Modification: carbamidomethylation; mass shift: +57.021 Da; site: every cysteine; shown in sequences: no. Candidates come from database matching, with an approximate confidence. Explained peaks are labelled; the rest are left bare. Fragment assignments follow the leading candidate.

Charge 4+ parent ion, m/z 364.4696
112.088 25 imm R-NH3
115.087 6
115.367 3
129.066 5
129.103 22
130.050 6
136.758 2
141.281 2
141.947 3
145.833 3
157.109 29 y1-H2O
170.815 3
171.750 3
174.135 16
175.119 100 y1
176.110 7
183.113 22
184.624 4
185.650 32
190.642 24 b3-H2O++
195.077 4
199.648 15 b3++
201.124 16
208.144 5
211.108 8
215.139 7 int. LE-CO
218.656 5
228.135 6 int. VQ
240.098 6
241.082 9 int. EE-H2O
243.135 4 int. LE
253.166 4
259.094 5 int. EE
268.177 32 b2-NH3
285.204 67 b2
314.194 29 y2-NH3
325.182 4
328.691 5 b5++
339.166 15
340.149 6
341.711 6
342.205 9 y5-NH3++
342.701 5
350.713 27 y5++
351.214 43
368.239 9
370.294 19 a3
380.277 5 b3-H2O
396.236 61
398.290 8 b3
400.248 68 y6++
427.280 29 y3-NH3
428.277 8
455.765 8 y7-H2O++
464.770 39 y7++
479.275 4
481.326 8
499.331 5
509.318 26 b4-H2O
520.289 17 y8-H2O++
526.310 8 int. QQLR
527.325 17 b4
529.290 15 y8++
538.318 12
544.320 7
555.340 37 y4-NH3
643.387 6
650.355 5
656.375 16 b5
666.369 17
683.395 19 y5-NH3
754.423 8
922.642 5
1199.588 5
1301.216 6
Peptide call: RKLEEVQQLRR (0.99)
Molecular formula: C61H111N23O18 | Share of listed intensity explained: 63% | Protein: Centrosomal protein of 85 kDa (CEP85, Q6P2H3) | Location: 728-738 | Observed mass: 1453.849 Da

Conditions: The sample derives from Homo sapiens. Protein digestion was performed with trypsin. Dissociation method: HCD.